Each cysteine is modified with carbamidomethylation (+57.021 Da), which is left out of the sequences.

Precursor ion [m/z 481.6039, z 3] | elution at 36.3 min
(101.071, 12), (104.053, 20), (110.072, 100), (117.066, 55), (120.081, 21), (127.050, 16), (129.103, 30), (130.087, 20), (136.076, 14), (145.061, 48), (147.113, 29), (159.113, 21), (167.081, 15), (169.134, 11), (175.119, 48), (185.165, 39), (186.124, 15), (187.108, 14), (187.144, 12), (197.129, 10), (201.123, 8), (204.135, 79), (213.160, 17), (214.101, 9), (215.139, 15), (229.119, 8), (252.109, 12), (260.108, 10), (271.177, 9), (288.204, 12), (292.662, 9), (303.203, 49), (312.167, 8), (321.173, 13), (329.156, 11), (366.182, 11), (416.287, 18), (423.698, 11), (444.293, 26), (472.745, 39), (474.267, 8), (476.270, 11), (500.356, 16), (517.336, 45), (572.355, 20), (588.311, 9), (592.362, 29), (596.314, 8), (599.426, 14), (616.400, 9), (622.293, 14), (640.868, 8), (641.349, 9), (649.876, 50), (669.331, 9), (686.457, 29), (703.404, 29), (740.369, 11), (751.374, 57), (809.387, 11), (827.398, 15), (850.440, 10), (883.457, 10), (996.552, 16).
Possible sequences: {"GSDGRPVASVTLVGK": "almost certain"}
Modifications: none
Molecular formula: C61H107N19O21
Explained intensity: 42%
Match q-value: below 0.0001
Protein match: Regulatory protein, IclR (Pden_3248, A1B735)
Location: 214-228
Species: Paracoccus denitrificans
Observed mass: 1441.790 Da
Order not fixed by the main ion series: G1-S2, G4-V7
Annotated peaks:
m/z 117.07: a2
m/z 127.05: b2-H2O
m/z 129.10: y1-H2O
m/z 130.09: y1-NH3
m/z 145.06: b2
m/z 147.11: y1
m/z 186.12: y2-H2O
m/z 187.11: y2-NH3
m/z 204.14: y2
m/z 303.20: y3
m/z 329.16: int DGR
m/z 416.29: y4
m/z 517.34: y5
m/z 592.36: y12++
m/z 616.40: y6
m/z 640.87: y13-H2O++
m/z 649.88: y13++
m/z 669.33: b7
m/z 740.37: b8
m/z 809.39: b9-H2O
m/z 827.40: b9
Looks chimeric with: HNLQEHSVVLIR [z=3] - y1 175.12, b2 252.11, y2 288.20, y4 500.36, y5 599.43, b5 622.29, y6 686.46

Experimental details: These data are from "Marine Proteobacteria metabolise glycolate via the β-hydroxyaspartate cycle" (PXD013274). The biological source of the sample is Paracoccus denitrificans PD1222. Sample conditions: strain: PD1222; material: cells; time: mid-exponential phase; extract: SDS lysate, tryptic peptides (SP3). Digestion enzyme: trypsin. The mass spectrometer used for acquisition was Q Exactive.